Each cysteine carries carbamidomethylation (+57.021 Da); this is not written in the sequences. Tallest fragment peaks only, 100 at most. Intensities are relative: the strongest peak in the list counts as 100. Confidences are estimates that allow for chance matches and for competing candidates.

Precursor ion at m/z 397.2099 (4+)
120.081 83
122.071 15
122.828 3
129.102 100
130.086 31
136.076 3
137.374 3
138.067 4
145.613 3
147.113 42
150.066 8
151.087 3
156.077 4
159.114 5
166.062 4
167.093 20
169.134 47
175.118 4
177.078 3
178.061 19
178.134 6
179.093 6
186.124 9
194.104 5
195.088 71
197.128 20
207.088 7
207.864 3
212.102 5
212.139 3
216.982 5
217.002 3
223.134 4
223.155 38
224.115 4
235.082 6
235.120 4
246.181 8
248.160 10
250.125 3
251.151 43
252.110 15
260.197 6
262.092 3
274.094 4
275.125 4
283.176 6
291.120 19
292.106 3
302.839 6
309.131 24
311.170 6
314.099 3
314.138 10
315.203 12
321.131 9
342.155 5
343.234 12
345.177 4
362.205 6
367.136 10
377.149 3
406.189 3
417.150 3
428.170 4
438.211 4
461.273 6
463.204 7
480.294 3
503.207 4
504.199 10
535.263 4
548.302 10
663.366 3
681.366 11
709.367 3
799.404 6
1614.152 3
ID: GHNPGKPVNHSVNTK, probability 0.99
Modifications: none | Precursor error: -1.0 ppm | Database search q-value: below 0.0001 | Source protein: Insulinase (Peptidase family M16) (PMI2840, B4EZ80) | Location: 189-203 | Protein's organism: Proteus mirabilis | Observed mass: 1584.810 Da
Peak annotations:
129.102 → y1-H2O
195.088 → b2
147.113 → y1
130.086 → y1-NH3
309.131 → b3
167.093 → a2
291.120 → b3-H2O
248.160 → y2
548.302 → y5
463.204 → b5
799.404 → y7
311.170 → int. PVN
283.176 → int. PGK
362.205 → y3
461.273 → y4
438.211 → int. VNHS
345.177 → y3-NH3
535.263 → int. PVNHS
406.189 → b4
292.106 → b3-NH3
177.078 → b2-H2O

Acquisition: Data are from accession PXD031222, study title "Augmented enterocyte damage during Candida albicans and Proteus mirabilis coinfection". The study covers Candida albicans and Proteus mirabilis HI4320. The sample: strain: HI4320; medium: KBM cell culture medium; treatment: none (unconditioned medium); time: 5 h. The peptides result from digestion with trypsin. Spectrometer: Q Exactive HF.